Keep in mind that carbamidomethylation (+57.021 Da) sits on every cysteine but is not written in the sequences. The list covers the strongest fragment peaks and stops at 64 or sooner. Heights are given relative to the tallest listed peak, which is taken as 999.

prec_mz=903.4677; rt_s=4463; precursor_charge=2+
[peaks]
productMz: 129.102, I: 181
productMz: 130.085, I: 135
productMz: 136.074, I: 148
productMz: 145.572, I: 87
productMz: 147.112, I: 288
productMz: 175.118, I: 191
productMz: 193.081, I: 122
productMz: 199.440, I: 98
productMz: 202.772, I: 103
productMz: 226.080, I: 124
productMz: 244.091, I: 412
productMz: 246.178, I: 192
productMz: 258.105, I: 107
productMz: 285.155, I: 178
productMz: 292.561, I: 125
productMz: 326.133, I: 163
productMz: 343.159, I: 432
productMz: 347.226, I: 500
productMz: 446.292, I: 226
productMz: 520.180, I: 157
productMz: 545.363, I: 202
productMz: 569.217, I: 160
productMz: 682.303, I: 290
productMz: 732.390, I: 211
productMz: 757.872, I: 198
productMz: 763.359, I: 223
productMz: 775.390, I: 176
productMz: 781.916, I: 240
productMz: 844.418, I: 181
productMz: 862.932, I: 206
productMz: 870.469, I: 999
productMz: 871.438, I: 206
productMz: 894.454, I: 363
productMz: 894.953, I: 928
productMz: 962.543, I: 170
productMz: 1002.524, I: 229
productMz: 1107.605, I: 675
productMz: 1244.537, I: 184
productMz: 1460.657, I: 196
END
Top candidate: QDVENLGFKDDVVTVK (99%)
Modified residues: none | Molecular formula: C79H128N20O28 | Explained intensity: 61% | Bonds covered: 8 of 15 | Order taken from the database: Q1-D2, E4-L6, G7-D11
Fragment assignments:
129.102 → y_1-H2O
130.085 → y_1-NH3
147.112 → y_1
226.080 → b_2-H2O
244.091 → b_2
246.178 → y_2
285.155 → int. NLG
326.133 → b_3-NH3
343.159 → b_3
347.226 → y_3
446.292 → y_4
545.363 → y_5
569.217 → b_5-NH3
682.303 → b_6-NH3
732.390 → y_13^2+
781.916 → y_14^2+
894.454 → precursor-H2O^2+
894.953 → precursor-NH3^2+
1107.605 → y_10
1244.537 → b_11-NH3

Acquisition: Experimental condition: organism: bacterioplankton community (unclassified bacteria); material: seawater, 0.2-3 µm filter fraction (free-living bacteria); setting: coastal North Sea, 1 m depth, spring phytoplankton bloom; time: sampling day 7; time of day: 9 pm (late); fraction: gel slice 19. Digested with trypsin. Acquisition details: instrument Q Exactive, fragmentation HCD.